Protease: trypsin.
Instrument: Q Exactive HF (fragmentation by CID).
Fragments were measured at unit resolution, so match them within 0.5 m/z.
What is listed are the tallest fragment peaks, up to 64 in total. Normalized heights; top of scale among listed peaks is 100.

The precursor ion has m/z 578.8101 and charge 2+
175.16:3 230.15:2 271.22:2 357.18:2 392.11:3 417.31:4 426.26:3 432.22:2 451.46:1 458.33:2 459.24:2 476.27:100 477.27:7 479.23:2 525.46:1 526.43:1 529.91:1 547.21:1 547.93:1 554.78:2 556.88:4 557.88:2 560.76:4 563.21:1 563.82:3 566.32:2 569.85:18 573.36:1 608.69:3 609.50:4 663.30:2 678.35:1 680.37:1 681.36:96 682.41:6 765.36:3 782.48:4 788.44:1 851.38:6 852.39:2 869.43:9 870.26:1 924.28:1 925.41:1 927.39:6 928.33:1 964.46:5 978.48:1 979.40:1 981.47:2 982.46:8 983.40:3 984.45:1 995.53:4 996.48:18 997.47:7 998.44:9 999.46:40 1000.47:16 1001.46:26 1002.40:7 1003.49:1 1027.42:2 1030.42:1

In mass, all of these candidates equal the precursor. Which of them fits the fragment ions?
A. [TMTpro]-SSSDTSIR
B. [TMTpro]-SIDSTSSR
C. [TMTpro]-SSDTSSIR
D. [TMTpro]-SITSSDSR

Best fit: A
b and y ions matched in the spectrum: 11 for A, 4 for B, 9 for C and 4 for D.

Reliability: very high, 99%
Identified fragments:
175.16,y1
271.22,y2-NH3
357.18,y3-H2O
459.24,y4-NH3
476.27,y4
477.27,y4 13C
566.32,b3
569.85,parent-H2O²⁺
681.36,b4
682.41,b4 13C
765.36,y7
782.48,b5
851.38,b6-H2O
852.39,b6-H2O 13C
869.43,b6
870.26,b6 13C
964.46,b7-H2O
982.46,b7
983.40,b7 13C